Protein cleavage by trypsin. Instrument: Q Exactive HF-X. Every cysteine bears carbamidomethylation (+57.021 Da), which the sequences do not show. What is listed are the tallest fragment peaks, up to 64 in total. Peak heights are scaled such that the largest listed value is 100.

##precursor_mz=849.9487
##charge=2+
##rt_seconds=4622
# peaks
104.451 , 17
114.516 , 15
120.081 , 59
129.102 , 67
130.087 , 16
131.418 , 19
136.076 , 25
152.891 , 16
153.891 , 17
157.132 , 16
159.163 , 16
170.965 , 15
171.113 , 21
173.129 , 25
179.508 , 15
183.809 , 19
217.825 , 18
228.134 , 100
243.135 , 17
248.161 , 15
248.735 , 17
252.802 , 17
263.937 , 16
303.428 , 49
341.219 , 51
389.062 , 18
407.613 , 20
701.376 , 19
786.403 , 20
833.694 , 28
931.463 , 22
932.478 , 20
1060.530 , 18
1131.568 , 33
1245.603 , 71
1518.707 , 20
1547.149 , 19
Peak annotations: [(931.463, "y7"), (1060.530, "y8"), (1131.568, "y9"), (1245.603, "y10"), (228.134, "b2"), (341.219, "b3"), (120.081, "imm(F)"), (136.076, "imm(Y)")]
Shortlist:
1. LNLLNAQ[Deamidated]FAFDLYR | 85%
Chemical formula: C80H119N19O22
Theoretical neutral mass: 1697.8777 Da
Precursor mass error: +3.0 ppm
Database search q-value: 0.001
Residues the ladder does not order: L1-N2, F8-R14